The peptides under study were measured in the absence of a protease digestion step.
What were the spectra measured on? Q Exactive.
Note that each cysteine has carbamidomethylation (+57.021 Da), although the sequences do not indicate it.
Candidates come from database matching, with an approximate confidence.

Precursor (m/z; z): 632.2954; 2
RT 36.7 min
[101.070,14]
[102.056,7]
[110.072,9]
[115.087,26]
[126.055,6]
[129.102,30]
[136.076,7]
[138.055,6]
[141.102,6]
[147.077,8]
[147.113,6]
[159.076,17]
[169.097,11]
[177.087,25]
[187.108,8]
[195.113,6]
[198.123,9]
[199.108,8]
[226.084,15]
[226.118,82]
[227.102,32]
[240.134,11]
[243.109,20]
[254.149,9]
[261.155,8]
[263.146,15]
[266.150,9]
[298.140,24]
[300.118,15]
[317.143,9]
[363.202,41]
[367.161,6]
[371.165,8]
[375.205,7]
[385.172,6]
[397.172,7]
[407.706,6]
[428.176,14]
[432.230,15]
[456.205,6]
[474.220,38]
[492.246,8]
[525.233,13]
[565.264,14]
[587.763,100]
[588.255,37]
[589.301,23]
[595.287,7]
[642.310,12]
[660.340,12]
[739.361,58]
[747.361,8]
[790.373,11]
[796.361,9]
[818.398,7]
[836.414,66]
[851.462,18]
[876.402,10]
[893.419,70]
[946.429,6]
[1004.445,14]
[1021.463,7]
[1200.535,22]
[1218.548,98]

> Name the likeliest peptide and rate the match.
{"SDPQPPPAPEASA": 0.99}

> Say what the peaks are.
177.087 y2, 474.220 y5, 642.310 y7, 739.361 y8, 836.414 y9, 300.118 b3, 428.176 b4, 525.233 b5, 790.373 b8, 159.076 y2-H2O, 456.205 y5-H2O, 818.398 y9-H2O, 266.150 int PPA, 298.140 int APE, 363.202 int PPPA, 385.172 int PEAS, 492.246 int PPAPE, 589.301 int PPPAPE, 101.070 imm. Q, 102.056 imm. E